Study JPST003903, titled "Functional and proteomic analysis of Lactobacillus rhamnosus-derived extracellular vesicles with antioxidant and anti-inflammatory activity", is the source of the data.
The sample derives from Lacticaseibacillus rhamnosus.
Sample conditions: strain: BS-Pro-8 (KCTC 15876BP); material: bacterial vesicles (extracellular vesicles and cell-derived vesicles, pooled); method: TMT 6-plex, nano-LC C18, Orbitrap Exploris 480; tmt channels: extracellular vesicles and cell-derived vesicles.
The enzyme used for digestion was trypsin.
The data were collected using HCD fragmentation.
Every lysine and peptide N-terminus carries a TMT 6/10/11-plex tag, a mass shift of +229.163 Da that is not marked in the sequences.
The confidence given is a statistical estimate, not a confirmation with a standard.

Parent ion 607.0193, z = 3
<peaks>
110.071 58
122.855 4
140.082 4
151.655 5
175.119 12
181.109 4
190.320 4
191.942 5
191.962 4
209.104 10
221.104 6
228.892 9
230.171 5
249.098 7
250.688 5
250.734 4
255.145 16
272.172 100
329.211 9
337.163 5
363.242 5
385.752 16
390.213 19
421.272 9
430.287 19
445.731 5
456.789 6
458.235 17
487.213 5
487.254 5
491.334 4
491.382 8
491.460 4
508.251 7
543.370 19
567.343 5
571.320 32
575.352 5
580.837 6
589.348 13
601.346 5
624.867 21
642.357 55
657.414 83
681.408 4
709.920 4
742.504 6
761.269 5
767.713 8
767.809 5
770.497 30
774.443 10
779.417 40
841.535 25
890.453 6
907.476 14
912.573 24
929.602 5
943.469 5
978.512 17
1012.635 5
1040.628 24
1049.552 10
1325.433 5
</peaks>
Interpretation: SLLNLAAQHALGEPR, confident
PTMs: only the fixed ones; Precursor mass error: +2.5 ppm; Matched intensity: 80%; Backbone bonds with an ion: 13 of 14; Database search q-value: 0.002; Precursor neutral mass: 1818.036 Da
Peak identities: 272.172 (y2), 657.414 (b4), 110.071 (imm. H), 642.357 (y6), 779.417 (y7), 571.320 (y5), 770.497 (b5), 841.535 (b6), 912.573 (b7), 1040.628 (b8), 624.867 (b10++), 543.370 (b3), 390.213 (y7++), 430.287 (b2), 978.512 (y9), 458.235 (y4), 255.145 (y2-NH3), 907.476 (y8), 589.348 (b9++), 175.119 (y1), 209.104 (internal HA), 1049.552 (y10), 774.443 (b13++), 742.504 (a5), 890.453 (y8-NH3), 580.837 (b9-NH3++), 230.171 (whole tag), 1012.635 (a8), 601.346 (parent-NH3+++), 445.731 (y8-NH3++), 337.163 (internal AQH), 181.109 (internal HA-CO), 681.408 (b11++), 709.920 (b12++)